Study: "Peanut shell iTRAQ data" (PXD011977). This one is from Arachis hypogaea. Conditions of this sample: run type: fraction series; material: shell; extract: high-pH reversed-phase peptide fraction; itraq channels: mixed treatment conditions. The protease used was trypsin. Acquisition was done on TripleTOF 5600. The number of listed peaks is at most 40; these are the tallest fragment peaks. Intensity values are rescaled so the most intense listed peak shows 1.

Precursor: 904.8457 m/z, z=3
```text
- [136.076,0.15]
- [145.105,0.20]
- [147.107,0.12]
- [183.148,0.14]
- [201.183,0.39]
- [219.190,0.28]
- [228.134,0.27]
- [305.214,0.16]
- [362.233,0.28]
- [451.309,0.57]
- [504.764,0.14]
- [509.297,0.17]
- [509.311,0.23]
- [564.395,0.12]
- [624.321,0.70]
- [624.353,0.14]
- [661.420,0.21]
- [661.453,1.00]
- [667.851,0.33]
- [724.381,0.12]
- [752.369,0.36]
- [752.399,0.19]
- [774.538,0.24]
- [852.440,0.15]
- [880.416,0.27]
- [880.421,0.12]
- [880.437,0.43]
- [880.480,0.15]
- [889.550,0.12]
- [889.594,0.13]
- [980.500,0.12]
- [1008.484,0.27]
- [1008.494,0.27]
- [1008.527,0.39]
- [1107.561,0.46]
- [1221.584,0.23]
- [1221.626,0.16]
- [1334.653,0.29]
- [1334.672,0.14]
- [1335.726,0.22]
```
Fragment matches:
- y1, 451.309
- y2, 564.395
- y3, 661.453
- y4, 774.538
- y5, 889.550
- b1, 362.233
- b2, 509.297
- b3, 624.321
- b4, 752.399
- b5, 880.437
- b6, 1008.494
- b7, 1107.561
- b8, 1221.626
- b9, 1334.672
- a4, 724.381
- a5, 852.440
- a6, 980.500
- int QV, 228.134
- imm Y, 136.076
Proposed sequence: [iTRAQ8plex]-GFDQQQVNLVINYDLPIK[iTRAQ8plex] - 99%
Mods: an iTRAQ 8-plex tag on the N-terminus and an iTRAQ 8-plex tag on K18
Elemental formula: C110[13C]14H198N30[15N]2O35
Calculated mass: 2711.5108 Da
Mass error: +1.7 ppm
Matched intensity: 54%